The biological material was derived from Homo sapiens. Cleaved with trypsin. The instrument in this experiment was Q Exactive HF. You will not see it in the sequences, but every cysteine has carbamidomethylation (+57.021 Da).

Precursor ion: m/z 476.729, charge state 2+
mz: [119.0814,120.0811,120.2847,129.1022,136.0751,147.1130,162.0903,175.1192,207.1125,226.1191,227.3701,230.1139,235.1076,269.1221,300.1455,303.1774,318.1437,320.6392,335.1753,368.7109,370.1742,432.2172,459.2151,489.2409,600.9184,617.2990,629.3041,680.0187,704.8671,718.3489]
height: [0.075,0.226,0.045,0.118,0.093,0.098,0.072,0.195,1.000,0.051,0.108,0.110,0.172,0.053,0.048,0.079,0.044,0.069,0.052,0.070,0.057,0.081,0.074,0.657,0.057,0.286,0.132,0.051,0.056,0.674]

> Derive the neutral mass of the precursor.
The expression (m/z − 1.00728) × 2 evaluates to 951.443 Da.

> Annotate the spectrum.
175.1192	y1
303.1774	y3
432.2172	y4
489.2409	y5
617.2990	y6
718.3489	y7
235.1076	b2
300.1455	y6-H2O(2+)
318.1437	b3-H2O
207.1125	a2
230.1139	TQ internal
120.0811	immonium F

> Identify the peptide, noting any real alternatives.
SFTQGEGAR (confidence 99%)

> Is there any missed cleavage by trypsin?
Zero missed sites.

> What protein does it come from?
Matrilin-2 (MATN2, O00339), residues 745 to 753.